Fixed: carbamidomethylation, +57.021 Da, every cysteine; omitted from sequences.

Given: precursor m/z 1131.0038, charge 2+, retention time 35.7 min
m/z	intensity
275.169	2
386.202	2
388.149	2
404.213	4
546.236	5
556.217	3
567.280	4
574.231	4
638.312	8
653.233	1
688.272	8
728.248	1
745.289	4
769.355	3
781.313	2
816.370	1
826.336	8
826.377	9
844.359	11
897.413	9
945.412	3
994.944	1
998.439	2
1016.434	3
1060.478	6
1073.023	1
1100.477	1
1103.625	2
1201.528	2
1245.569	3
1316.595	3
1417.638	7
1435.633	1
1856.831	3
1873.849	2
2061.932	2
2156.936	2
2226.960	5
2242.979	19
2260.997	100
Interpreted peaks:
y2: 275.169
y3-H2O: 386.202
b4: 388.149
y3: 404.213
b5-H2O: 556.217
y4: 567.280
b5: 574.231
y5: 638.312
b6: 688.272
b7: 745.289
y6: 769.355
b8-H2O: 826.336
y7: 826.377
b8: 844.359
y8: 897.413
b9: 945.412
y18 2+: 994.944
b10-H2O: 998.439
b10: 1016.434
y9: 1060.478
b12: 1201.528
y11: 1245.569
y12: 1316.595
y13: 1417.638
b14: 1435.633
y17-NH3: 1856.831
y17: 1873.849
prec: 2260.997
Match: NSADWNGVTANAYAGMAYEQK (confidence 99%)
Elemental formula: C97H141N27O34S
Precursor error: +3.3 ppm
Bond coverage: 16 of 20
Protein: Autotransporter protein (CCNA_00290, A0A0H3C5K7)
Location: 923-943
Precursor neutral mass: 2259.993 Da
Order not shown by the fragments: N1-A3, N11-A12, Q20-K21

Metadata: Sample origin: Caulobacter vibrioides NA1000. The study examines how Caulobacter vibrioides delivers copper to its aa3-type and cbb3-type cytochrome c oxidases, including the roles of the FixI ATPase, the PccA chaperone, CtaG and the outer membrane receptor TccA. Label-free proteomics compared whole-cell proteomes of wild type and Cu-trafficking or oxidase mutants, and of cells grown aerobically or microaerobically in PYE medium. The sample: strain: NA1000; material: whole cells. For digestion, trypsin was used. Which instrument? timsTOF Pro.